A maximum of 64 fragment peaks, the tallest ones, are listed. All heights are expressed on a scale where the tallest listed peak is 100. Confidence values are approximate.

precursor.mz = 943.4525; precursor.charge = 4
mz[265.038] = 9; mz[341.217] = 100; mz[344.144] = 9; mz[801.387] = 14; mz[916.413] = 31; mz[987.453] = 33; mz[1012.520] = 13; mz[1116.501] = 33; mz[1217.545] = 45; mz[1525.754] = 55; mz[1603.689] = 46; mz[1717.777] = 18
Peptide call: LVQIAEEESDKEIQDLDVIEEQTEADDLSHMAK (low, 60%) or something unlisted (low, 40%)
Precursor neutral mass: 3769.781 Da
Matched peaks:
ion	m/z
b3	341.217
y14	1603.689
y11	1217.545
y9	987.453
y10	1116.501
y8	916.413
y7	801.387
internal-DLD	344.144

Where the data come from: Sampled organism(s): Saccharomyces cerevisiae. Recorded for this sample: material: whole cell lysate, affinity pulldown eluate; medium: YPD; time: mid-exponential phase. Proteolysis: trypsin. MS used: Q Exactive.